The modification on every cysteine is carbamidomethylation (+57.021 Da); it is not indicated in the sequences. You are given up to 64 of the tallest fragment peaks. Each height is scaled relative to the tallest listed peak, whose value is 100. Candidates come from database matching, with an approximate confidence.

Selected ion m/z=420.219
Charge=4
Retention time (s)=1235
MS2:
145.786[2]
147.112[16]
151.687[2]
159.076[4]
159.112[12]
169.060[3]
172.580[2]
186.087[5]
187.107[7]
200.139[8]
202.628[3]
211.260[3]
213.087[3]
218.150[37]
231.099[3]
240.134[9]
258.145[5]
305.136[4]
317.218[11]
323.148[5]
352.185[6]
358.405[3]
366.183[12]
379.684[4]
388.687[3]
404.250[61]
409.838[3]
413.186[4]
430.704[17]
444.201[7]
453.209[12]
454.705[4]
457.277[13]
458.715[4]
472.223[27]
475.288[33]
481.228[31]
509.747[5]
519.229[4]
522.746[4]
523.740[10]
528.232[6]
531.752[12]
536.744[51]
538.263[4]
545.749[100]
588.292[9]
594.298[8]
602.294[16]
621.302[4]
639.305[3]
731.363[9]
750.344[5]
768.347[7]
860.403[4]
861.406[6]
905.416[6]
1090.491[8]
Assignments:
ion	m/z
y1 +K	147.112
y2 +A	218.150
y3 +V	317.218
y3²⁺	159.112
y4 +S	404.250
y4²⁺	202.628
y5 +A	475.288
b2 +GQ	186.087
b3 +H	323.148
b6 +GTI	594.298
b7 +H	731.363
b7²⁺	366.183
b8 +E	860.403
b8²⁺	430.704
b9²⁺ +T	481.228
b10 +E	1090.491
b10²⁺	545.749
b11²⁺ +I	602.294
y2-H2O	200.139
y5-H2O	457.277
b2-NH3	169.060
b3-H2O	305.136
b9-H2O²⁺	472.223
b10-H2O²⁺	536.744
int(GT)	159.076
int(SV)	187.107
int(ET-H2O)	213.087
int(ET)	231.099
int(ASV-H2O)	240.134
int(ASV)	258.145
Sequence: GQHGTIHETEIASVAK (99%)
Mods: none
Chemical formula: C71H116N22O25
Theoretical neutral mass: 1676.8482 Da
Cleavages seen: 12 of 15
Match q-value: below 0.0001
From protein: D-alanyl-D-alanine carboxypeptidase (FEAC_08450, A0A0D8FWD0)
Residues: 93-108
Taxon: Ferrimicrobium acidiphilum
Precursor neutral mass: 1676.847 Da
Residues the ladder does not order: G1-Q2, G4-I6

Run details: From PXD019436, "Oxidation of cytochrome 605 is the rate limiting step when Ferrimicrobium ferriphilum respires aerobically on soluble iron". Organism of origin: Ferrimicrobium acidiphilum DSM 19497. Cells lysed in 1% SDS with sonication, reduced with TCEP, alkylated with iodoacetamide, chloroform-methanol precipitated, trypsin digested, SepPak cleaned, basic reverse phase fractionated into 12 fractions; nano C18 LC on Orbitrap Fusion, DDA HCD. Conditions of this sample: strain: DSM 19497; material: cells. Enzyme used for proteolysis: trypsin. These are HCD spectra acquired on Orbitrap Fusion.